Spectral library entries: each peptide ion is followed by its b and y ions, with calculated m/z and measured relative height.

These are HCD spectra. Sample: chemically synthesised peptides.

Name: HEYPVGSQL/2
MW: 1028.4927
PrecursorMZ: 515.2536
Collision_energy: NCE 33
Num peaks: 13
132.102 33 y1
260.160 8 y2
264.116 37 b4^2
267.109 47 b2
313.650 7 b5^2
342.161 7 b6^2
385.677 5 b7^2
430.172 100 b3
527.225 15 b4
626.293 54 b5
683.315 47 b6
770.347 16 b7
898.405 12 b8

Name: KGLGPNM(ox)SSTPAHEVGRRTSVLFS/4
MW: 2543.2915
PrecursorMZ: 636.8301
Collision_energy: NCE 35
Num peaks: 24
106.050 6 y1
186.124 2 b2
253.118 5 y2
284.166 3 b6^2
299.208 5 b3
356.229 10 b4
357.684 16 b7^2
453.282 3 b5
519.283 7 y14^3
561.325 6 y10^2
567.325 30 b6
625.846 3 y11^2
631.323 2 b18^3
694.376 10 y12^2
714.360 6 b7
729.894 14 y13^2
778.421 100 y14^2
801.392 5 b8
828.944 20 y15^2
872.460 25 y16^2
888.424 2 b9
915.977 24 y17^2
989.472 4 b10
989.494 4 y18^2

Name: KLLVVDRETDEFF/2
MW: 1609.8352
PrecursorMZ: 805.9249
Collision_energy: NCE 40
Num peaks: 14
166.086 98 y1
242.186 53 b2
313.155 35 y2
355.270 53 b3
454.339 33 b4
553.407 14 b5
943.416 100 y7
1058.443 37 y8
1157.511 85 y9
1169.652 96 b10
1256.579 80 y10
1298.695 30 b11
1369.663 91 y11
1482.747 28 y12

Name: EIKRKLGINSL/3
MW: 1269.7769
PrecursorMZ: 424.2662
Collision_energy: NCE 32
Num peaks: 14
132.102 100 y1
219.134 52 y2
243.134 5 b2
413.269 4 b7^2
450.785 2 y8^2
469.811 31 b8^2
514.832 5 y9^2
526.832 60 b9^2
527.330 32 b4
570.348 84 b10^2
655.425 5 b5
768.509 5 b6
825.531 4 b7
938.615 3 b8

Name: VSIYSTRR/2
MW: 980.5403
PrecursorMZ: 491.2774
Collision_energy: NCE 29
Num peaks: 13
175.119 85 y1
187.108 41 b2
260.154 3 y4^2
300.192 7 b3
341.685 23 y5^2
398.227 54 y6^2
432.268 6 y3
441.743 100 y7^2
519.300 32 y4
682.363 52 y5
795.447 16 y6
807.436 39 b7
882.479 16 y7

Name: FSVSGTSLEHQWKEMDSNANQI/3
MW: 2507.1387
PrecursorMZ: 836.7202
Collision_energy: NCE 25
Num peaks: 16
132.102 17 y1
235.108 100 b2
260.160 50 y2
334.176 28 b3
374.203 25 y3
421.208 32 b4
892.383 25 y8
1032.460 40 b18^2
1044.476 37 y18^2
1045.495 45 b10
1067.979 50 b19^2
1087.992 47 y19^2
1125.000 71 b20^2
1137.526 52 y20^2
1181.042 29 y21^2
1189.029 19 b21^2

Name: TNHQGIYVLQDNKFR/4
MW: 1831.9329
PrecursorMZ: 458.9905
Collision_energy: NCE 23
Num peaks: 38
175.119 1 y1
177.082 1 b3^2
216.098 1 b2
241.111 1 b4^2
269.622 2 b5^2
282.666 5 y4^2
307.503 1 y7^3
322.187 2 y2
326.164 6 b6^2
340.180 1 y5^2
340.526 3 y8^3
353.157 2 b3
394.880 15 y9^3
404.209 8 y6^2
407.696 2 b7^2
432.575 1 y10^3
450.282 1 y3
457.230 1 b8^2
460.751 59 y7^2
481.215 2 b4
494.268 1 y12^3
510.285 52 y8^2
538.237 19 b5
539.955 5 y13^3
564.325 2 y4
577.969 8 y14^3
591.817 100 y9^2
648.359 2 y10^2
651.321 16 b6
676.870 1 y11^2
679.352 6 y5
740.899 1 y12^2
807.411 7 y6
809.428 1 y13^2
814.384 5 b7
913.453 1 b8
920.495 5 y7
1019.563 1 y8

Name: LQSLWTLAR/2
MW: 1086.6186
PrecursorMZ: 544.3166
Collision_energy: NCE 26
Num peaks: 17
175.119 2 y1
242.150 44 b2
246.156 3 y2
323.687 1 y5^2
329.182 10 b3
359.240 4 y3
380.229 1 y6^2
442.266 2 b4
460.288 14 y4
487.775 4 y8^2
628.345 1 b5
646.367 29 y5
729.393 1 b6
759.451 12 y6
842.477 1 b7
846.483 100 y7
974.542 3 y8

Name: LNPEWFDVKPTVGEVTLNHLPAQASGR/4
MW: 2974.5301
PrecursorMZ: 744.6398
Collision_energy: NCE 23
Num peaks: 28
175.119 1 y1
228.134 43 b2
343.683 3 y7^2
390.210 1 y4
400.225 1 y8^2
454.230 2 b4
525.776 1 y10^2
616.331 5 y18^3
632.841 3 y12^2
640.309 1 b5
659.029 4 y19^3
682.376 3 y13^2
686.358 22 y7
692.052 7 y20^3
726.372 3 b19^3
730.394 5 y21^3
746.897 1 y14^2
775.408 4 y15^2
779.417 12 y22^3
799.442 2 y8
824.942 1 y16^2
841.443 14 y23^3
884.457 4 y24^3
915.473 1 b25^3
916.808 100 y25^3
923.992 10 y18^2
954.823 2 y26^3
988.040 1 y19^2

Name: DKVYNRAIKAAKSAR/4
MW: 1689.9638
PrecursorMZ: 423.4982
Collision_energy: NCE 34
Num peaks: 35
167.098 1 y3^2
175.119 25 y1
231.145 11 y4^2
244.129 18 b2
246.156 10 y2
266.664 15 y5^2
302.182 25 y6^2
333.188 78 y3
343.198 9 b3
357.896 2 y10^3
366.230 9 y7^2
387.224 2 b10^3
388.706 1 b6^2
395.911 6 y11^3
410.903 1 b11^3
422.772 2 y8^2
450.265 74 y12^3
453.602 2 b12^3
458.290 3 y9^2
461.283 33 y4
483.288 100 y13^3
506.261 1 b4
525.986 3 y14^3
532.320 24 y5
544.814 1 b9^2
580.333 2 b10^2
593.362 10 y11^2
603.357 21 y6
615.851 1 b11^2
674.894 19 y12^2
679.899 2 b12^2
724.428 1 y13^2
731.452 4 y7
844.536 1 y8
915.573 1 y9